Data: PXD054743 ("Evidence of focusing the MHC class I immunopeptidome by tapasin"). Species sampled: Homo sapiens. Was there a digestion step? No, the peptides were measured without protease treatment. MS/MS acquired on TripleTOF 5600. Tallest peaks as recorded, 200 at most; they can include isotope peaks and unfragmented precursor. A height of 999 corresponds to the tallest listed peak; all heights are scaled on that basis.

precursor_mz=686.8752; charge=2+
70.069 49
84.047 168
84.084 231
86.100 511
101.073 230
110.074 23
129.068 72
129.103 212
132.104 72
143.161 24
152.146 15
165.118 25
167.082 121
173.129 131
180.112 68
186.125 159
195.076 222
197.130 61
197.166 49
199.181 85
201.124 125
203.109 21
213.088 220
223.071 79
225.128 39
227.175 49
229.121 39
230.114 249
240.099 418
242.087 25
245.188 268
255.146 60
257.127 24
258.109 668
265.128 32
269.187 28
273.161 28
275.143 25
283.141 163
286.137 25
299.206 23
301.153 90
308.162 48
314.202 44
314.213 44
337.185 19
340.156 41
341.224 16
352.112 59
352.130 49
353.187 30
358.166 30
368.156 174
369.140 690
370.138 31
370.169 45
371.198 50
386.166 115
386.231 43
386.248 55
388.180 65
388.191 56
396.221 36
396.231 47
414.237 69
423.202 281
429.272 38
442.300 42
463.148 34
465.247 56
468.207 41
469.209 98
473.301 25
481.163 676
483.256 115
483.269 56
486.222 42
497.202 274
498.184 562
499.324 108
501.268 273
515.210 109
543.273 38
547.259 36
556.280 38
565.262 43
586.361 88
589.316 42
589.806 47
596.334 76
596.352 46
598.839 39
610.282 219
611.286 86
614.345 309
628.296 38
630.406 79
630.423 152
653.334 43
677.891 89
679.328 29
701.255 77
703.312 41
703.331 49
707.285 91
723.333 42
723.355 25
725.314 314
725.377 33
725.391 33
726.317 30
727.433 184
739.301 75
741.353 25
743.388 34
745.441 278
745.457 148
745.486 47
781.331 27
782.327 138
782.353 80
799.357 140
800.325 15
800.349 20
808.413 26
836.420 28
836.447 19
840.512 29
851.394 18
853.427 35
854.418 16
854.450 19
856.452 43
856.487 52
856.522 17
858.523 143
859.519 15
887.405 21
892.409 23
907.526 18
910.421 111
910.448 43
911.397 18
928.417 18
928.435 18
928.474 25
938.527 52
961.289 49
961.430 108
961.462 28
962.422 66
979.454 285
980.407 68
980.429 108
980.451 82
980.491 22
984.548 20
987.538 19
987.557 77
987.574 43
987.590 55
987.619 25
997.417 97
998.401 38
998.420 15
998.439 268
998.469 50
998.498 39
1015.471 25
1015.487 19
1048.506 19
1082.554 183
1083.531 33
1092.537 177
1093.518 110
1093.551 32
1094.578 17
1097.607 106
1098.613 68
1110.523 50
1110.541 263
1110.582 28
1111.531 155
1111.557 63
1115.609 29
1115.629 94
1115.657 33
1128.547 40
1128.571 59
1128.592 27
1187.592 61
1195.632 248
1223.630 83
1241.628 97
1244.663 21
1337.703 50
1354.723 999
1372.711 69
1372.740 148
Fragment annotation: {"132.104": "y1 +L", "245.188": "y2 +L", "630.423": "y6", "745.441": "y7 +D", "858.523": "y8 +I", "987.557": "y9 +E", "1115.629": "y10 +Q", "1244.663": "y11 +E", "258.109": "b2 +QE", "386.166": "b3 +Q", "515.210": "b4 +E", "628.296": "b5 +I", "800.349": "b7 +DG", "928.435": "b8 +K", "1015.471": "b9 +S", "1128.571": "b10 +L", "1241.628": "b11 +L", "227.175": "y2-H2O", "727.433": "y7-H2O", "840.512": "y8-H2O", "1097.607": "y10-H2O", "240.099": "b2-H2O", "368.156": "b3-H2O", "369.140": "b3-NH3", "497.202": "b4-H2O", "498.184": "b4-NH3", "610.282": "b5-H2O", "725.314": "b6-H2O", "782.327": "b7-H2O", "910.421": "b8-H2O", "911.397": "b8-NH3", "998.439": "b9-NH3", "1110.541": "b10-H2O", "1111.531": "b10-NH3", "1223.630": "b11-H2O", "230.114": "a2", "358.166": "a3", "1372.740": "p", "286.137": "internal-IDG", "301.153": "internal-DGK", "388.180": "internal-DGKS", "414.237": "internal-IDGK", "442.300": "internal-KSLL", "486.222": "internal-QEID", "611.286": "b5-H2O iso1", "726.317": "b6-H2O iso1", "859.519": "y8 iso1", "1098.613": "y10-H2O iso1"}
Match: QEQEIDGKSLLL
How sure: high
Not ruled out: none in contention
PTMs: none
Molecular formula: C59H101N15O22
Theoretical neutral mass: 1371.7246 Da
Intensity explained: 38%
Stretches of unproven order: none